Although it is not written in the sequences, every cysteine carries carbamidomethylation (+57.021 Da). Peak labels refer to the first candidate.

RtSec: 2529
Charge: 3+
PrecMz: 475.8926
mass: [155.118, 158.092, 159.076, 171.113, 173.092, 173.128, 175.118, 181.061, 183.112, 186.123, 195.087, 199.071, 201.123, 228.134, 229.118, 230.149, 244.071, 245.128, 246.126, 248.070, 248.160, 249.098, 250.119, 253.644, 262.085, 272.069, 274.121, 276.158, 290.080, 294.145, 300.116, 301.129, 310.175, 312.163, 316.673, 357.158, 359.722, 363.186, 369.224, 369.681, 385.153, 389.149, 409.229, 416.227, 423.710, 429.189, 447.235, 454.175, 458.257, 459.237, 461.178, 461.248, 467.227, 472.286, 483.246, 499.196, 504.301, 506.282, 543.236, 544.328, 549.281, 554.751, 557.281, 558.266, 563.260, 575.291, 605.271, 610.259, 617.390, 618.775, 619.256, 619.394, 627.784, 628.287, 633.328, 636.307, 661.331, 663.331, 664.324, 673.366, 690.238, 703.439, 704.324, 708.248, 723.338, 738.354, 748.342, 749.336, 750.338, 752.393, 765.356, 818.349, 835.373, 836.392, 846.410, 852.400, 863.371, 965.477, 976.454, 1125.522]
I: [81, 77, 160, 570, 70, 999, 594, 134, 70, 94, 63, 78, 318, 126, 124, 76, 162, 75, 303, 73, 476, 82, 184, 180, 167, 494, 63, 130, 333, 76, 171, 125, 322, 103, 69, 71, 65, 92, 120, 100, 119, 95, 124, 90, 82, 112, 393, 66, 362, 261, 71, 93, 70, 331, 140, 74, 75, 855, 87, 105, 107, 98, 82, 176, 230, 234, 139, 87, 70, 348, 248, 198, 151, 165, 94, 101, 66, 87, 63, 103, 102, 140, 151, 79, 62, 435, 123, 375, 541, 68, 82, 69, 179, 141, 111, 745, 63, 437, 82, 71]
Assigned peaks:
| m/z | ion |
|---|---|
| 506.28 | y4+ |
| 253.64 | y4++ |
| 262.09 | b2+ |
| 244.07 | b2-H2O+ |
| 483.25 | y8++ |
| 409.23 | y3+ |
| 690.24 | b6-H2O+ |
| 708.25 | b6+ |
| 245.13 | y4-NH3++ |
| 461.18 | b4+ |
| 359.72 | y6++ |
Candidate sequences:
1) NM[+15.9949]AQCSVLPPRH, highly likely
Mods: oxidation on M2
Error: -6.5 ppm
Cleavages seen: 5 of 11
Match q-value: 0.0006
Measured neutral mass: 1424.656 Da

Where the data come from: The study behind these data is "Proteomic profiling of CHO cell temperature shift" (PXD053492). Species: Cricetulus griseus. Recorded for this sample: strain: CHO-K1 (monoclonal antibody producing); material: cells; medium: SFM-II; treatment: temperature shift to 31 °C. The proteins had been digested by trypsin. Instrument and fragmentation method: Orbitrap Eclipse, HCD.